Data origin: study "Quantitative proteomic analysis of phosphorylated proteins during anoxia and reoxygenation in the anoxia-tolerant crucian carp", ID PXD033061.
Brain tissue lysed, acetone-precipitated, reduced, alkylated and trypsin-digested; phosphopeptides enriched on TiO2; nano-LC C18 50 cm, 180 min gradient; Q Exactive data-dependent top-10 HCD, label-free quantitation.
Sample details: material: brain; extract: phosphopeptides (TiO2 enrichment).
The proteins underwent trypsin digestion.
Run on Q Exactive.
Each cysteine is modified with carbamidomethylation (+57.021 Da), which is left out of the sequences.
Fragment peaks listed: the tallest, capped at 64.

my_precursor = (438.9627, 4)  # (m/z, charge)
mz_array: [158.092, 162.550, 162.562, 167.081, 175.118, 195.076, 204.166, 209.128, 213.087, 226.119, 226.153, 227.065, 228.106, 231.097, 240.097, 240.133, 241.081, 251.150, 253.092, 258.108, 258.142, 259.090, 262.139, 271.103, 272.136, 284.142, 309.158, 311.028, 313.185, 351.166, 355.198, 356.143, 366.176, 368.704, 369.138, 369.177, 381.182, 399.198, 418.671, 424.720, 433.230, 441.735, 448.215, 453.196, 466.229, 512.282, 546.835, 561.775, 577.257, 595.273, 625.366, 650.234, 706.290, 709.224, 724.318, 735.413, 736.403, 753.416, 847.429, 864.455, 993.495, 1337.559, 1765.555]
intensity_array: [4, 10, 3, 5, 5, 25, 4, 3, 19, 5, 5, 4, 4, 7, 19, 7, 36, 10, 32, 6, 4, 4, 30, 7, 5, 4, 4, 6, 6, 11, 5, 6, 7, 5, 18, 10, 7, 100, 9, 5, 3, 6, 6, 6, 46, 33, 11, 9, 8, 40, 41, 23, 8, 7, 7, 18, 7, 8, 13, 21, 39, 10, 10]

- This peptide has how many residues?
  It has 14 residues.

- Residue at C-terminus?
  Lysine [K].

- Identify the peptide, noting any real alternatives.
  {"EEKPEEEEQLIHDK": 0.99}

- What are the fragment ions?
  - 262.139: y2
- 399.198: y3
- 512.282: y4
- 625.366: y5
- 313.185: y5²⁺
- 209.128: y5³⁺
- 753.416: y6
- 441.735: y7²⁺
- 259.090: b2
- 381.182: y3-H2O
- 735.413: y6-H2O
- 736.403: y6-NH3
- 368.704: y6-NH3²⁺
- 864.455: y7-H2O
- 433.230: y7-NH3²⁺
- 993.495: y8-H2O
- 561.775: y9-H2O²⁺
- 241.081: b2-H2O
- 369.177: b3-H2O
- 466.229: b4-H2O
- 595.273: b5-H2O
- 724.318: b6-H2O
- 231.097: a2
- 226.153: internal KP
- 240.097: internal EQ-H2O
- 240.133: internal EK-H2O
- 251.150: internal IH
- 253.092: internal HD
- 258.108: internal EQ
- 258.142: internal EK
- 355.198: internal EKP
- 356.143: internal PEE
- 366.176: internal IHD

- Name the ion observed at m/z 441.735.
  The identity of the m/z 441.735 peak is y7²⁺: the last 7 residues (EQLIHDK), charge 2+.

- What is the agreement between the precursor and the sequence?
  Referenced to the computed m/z of 438.9626, the error is +0.2 ppm.

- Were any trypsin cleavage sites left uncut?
  Zero.